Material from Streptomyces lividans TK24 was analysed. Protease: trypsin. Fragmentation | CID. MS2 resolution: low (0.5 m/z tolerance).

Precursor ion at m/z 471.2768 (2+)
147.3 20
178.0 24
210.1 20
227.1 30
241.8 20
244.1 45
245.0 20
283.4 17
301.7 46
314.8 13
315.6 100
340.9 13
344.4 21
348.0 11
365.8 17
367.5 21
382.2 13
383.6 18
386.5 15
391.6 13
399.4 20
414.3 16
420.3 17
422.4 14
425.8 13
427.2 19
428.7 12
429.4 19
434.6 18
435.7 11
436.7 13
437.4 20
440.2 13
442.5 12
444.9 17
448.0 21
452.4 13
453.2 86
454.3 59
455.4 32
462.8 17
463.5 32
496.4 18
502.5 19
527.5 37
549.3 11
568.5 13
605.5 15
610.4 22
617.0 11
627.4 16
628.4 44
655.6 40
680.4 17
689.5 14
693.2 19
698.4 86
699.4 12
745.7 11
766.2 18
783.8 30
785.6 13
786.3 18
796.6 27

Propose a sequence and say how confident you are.
TGQQVLAPK
Est. probability: 99%
Runners-up: none in contention

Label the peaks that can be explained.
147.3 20 y1+
178.0 24 ?
210.1 20 ?
227.1 30 ?
241.8 20 ?
244.1 45 y2+
245.0 20 ?
283.4 17 ?
301.7 46 ?
314.8 13 ?
315.6 100 ?
340.9 13 ?
344.4 21 ?
348.0 11 ?
365.8 17 ?
367.5 21 ?
382.2 13 ?
383.6 18 ?
386.5 15 ?
391.6 13 ?
399.4 20 ?
414.3 16 ?
420.3 17 ?
422.4 14 ?
425.8 13 ?
427.2 19 ?
428.7 12 ?
429.4 19 ?
434.6 18 ?
435.7 11 ?
436.7 13 ?
437.4 20 ?
440.2 13 ?
442.5 12 ?
444.9 17 ?
448.0 21 ?
452.4 13 ?
453.2 86 ?
454.3 59 ?
455.4 32 ?
462.8 17 ?
463.5 32 ?
496.4 18 b5-H2O+
502.5 19 ?
527.5 37 y5+
549.3 11 ?
568.5 13 ?
605.5 15 ?
610.4 22 b6-NH3+
617.0 11 ?
627.4 16 b6+
628.4 44 ?
655.6 40 y6+
680.4 17 ?
689.5 14 ?
693.2 19 ?
698.4 86 b7+
699.4 12 b7+ iso1
745.7 11 ?
766.2 18 ?
783.8 30 ?
785.6 13 ?
786.3 18 ?
796.6 27 ?